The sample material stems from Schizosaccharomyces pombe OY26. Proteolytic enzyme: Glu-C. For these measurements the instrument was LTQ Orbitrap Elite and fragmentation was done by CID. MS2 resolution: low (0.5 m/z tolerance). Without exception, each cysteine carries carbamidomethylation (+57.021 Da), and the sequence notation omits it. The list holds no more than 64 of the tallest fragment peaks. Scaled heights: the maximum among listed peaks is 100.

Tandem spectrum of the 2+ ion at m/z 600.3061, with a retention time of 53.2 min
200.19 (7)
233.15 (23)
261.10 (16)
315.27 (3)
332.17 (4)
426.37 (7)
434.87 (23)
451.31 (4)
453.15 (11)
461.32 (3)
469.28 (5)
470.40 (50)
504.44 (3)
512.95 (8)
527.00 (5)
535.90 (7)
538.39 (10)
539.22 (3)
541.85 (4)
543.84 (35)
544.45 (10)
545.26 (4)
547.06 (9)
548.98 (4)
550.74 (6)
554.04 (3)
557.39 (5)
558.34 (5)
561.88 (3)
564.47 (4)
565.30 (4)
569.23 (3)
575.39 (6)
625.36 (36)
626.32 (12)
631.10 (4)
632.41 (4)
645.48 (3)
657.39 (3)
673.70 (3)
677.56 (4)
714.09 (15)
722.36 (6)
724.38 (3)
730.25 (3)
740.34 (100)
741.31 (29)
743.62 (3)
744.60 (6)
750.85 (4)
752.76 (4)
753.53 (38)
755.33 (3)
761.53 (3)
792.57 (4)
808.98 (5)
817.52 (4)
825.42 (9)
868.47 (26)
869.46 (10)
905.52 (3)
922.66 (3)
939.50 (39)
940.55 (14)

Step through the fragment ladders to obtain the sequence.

The neutral mass of the precursor (m/z 600.3061, 2+) is 1198.598 Da.

From a start of water plus a proton (19.018), the y ions read from the C-terminal end:
y? 451.31: +432.29 = unidentified residues
y? 538.39: +87.08 = S
y? 625.36: +86.97 = S
y? 740.34: +114.98 = D
y? 868.47: +128.13 = K/Q
y? 939.50: +71.03 = A
Beyond the last y ion, up to the whole peptide (MH+): 260.10 = a gap that fits E + M, or F + L/I, or L/I + M(+15.99), or P + Y (order open)

b series, N-terminal residue first, counted from a proton (1.007):
b2 261.10: +260.09 = a gap that fits E + M, or F + L/I, or L/I + M(+15.99), or P + Y (order open)
b3 332.17: +71.07 = A
b5 575.39: +243.22 = a gap that fits D + K/Q, or E + N, or G + W, or R + S (order open)
b? 905.52: +330.13 = unidentified residues
Last b -> MH+ - H2O (whole peptide): 276.07 = a gap that fits E + F, or E + M(+15.99), or L/I + Y (order open)

The complement of y 451.31 lies 156.22 from b 905.52: R

These singly charged ions give only part of the sequence: <gap 260.09>A(K/Q)DSSR<gap 276.07>.

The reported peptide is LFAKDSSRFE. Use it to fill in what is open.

LF accounts for the 260.09 gap (calc. 260.152).
FE accounts for the 276.07 gap (calc. 276.111).
Its calculated mass is 1198.598 Da, and the precursor gives 1198.598.

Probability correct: 0.99
Fragment annotation: 451.31 [y3], 538.39 [y4], 625.36 [y5], 740.34 [y6], 868.47 [y7], 434.87 [y7++], 939.50 [y8], 470.40 [y8++], 543.84 [y9++], 261.10 [b2], 332.17 [b3], 575.39 [b5], 905.52 [b8], 722.36 [y6-H2O], 557.39 [b5-H2O], 233.15 [a2], 539.22 [y4 13C], 626.32 [y5 13C], 741.31 [y6 13C], 869.46 [y7 13C], 940.55 [y8 13C]